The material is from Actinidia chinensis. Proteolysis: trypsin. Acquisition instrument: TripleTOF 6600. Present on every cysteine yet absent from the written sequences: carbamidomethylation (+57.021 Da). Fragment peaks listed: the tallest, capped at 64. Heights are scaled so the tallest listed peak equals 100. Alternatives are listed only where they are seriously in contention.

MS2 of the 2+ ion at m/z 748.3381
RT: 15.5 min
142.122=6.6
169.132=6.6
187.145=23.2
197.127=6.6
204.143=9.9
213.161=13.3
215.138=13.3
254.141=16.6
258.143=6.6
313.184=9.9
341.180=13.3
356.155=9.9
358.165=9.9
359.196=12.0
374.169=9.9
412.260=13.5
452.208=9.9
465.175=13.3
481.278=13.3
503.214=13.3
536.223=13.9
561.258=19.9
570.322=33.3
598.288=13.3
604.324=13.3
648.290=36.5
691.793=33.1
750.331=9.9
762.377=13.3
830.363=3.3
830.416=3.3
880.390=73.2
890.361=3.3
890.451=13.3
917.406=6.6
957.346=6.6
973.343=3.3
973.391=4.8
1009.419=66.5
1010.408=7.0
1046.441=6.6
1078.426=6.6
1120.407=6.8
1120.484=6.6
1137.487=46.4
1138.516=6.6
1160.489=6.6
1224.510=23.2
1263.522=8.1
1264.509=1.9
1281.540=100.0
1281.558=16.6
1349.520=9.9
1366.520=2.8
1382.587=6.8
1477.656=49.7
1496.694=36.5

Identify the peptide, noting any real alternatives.
LTGSQEMTSENNGK
Confidence in the match: almost certain
Alternative assignments: -

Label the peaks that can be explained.
187.145: a2+; 197.127: b2-H2O+; 215.138: b2+; 341.180: b4-H2O+; 359.196: b4+; 561.258: y5+; 598.288: b6-H2O+; 648.290: y6+; 691.793: y13++; 830.363: b8-H2O+; 880.390: y8+; 917.406: b9-H2O+; 1009.419: y9+; 1046.441: b10-H2O+; 1137.487: y10+; 1160.489: b11-H2O+; 1224.510: y11+; 1263.522: y12-H2O+; 1264.509: y12-NH3+; 1281.540: y12+; 1382.587: y13+

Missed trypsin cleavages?
Missed cleavages: none.